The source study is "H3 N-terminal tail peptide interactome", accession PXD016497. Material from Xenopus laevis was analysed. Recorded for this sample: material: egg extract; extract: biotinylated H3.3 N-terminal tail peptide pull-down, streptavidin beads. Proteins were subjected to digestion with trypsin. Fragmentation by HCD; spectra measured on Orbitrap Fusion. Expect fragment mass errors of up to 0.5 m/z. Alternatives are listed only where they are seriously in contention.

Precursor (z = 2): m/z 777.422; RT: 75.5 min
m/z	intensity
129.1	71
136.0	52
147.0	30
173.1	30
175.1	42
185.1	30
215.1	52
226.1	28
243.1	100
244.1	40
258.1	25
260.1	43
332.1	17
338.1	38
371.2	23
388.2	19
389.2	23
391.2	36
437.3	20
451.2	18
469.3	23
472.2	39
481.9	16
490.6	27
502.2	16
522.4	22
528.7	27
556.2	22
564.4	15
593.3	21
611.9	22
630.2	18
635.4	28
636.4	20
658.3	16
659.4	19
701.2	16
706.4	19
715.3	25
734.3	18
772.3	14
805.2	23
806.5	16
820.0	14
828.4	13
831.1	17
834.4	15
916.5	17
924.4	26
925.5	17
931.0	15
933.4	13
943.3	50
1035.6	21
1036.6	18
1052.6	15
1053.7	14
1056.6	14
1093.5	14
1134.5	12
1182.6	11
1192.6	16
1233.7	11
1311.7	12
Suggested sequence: LEMQQAALISHIVT (99%)
Calculated monoisotopic mass: 1552.8283 Da | Cleavages seen: 8 of 13 | Order taken from the database: L1-E2, M3-Q4, I12-T14
Peak identities:
332.1  y3
469.3  y4
556.2  y5
924.4  y9
1052.6  y10
1311.7  y12
243.1  b2
502.2  b4
630.2  b5
701.2  b6
772.3  b7
451.2  y4-H2O
1035.6  y10-NH3
215.1  a2
925.5  y9 13C